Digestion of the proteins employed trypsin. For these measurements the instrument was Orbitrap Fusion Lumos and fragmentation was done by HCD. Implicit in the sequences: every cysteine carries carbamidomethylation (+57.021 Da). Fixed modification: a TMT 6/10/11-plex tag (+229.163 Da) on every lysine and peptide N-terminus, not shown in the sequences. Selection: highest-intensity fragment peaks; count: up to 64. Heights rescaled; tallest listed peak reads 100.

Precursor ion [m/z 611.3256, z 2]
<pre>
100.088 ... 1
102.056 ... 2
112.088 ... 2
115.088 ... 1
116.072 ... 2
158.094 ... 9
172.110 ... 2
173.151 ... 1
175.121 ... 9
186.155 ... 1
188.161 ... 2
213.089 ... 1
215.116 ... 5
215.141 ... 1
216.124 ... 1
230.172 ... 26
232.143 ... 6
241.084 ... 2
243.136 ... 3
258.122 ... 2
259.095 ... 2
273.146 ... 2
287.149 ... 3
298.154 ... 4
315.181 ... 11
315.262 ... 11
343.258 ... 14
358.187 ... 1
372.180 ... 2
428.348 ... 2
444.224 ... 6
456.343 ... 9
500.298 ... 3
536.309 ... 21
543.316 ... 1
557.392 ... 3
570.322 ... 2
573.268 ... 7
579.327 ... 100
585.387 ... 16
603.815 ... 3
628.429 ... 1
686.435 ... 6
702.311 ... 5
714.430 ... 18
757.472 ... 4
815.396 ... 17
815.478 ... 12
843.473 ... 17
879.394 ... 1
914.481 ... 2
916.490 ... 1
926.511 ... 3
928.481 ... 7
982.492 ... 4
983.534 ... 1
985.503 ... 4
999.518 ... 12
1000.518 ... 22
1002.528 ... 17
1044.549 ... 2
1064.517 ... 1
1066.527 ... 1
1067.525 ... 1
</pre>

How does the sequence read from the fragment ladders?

Precursor m/z 611.3256 at 2+ works out to 1220.637 Da neutral mass.

The y series is read from the C-terminus and starts from water plus a proton (19.018):
y1 175.121: +156.103 = R
y2 232.143: +57.022 = G
y? 879.394: +647.251 = a gap of unknown composition
The last y ion falls 342.25 short of MH+, which corresponds to L/I with the terminal +229.16

b series, read from the N-terminus, starting from a proton (1.007):
b1 343.258: +342.251 = L/I with the terminal +229.16
b2 456.343: +113.085 = L/I
b3 585.387: +129.044 = E
b4 714.430: +129.043 = E
b5 843.473: +129.043 = E
Going from the last b ion to the whole peptide (MH+ minus water): 360.16 = a gap of unknown composition

From b 843.473, y 232.143 and the neutral mass: 147.04 = M(+15.99)

The matched peptide reads ILEEEM(ox)GR and has a calculated mass of 1220.627 Da. Note that the steps do not separate L from I.

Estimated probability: 99%
What each peak is:
  102.056 E immonium
  112.088 R-NH3 immonium
  158.094 y1-NH3
  175.121 y1
  215.116 y2-NH3
  230.172 cleaved tag
  232.143 y2
  315.181 y3-CH4SO
  315.262 a1
  343.258 b1
  372.180 internal LEE
  428.348 a2
  444.224 y4-CH4SO
  456.343 b2
  557.392 a3
  573.268 y5-CH4SO
  579.327 parent-CH4SO²⁺
  585.387 b3
  686.435 a4
  702.311 y6-CH4SO
  714.430 b4
  815.396 y7-CH4SO
  815.478 a5
  843.473 b5
  879.394 y7
  926.511 b6-CH4SO
  983.534 b7-CH4SO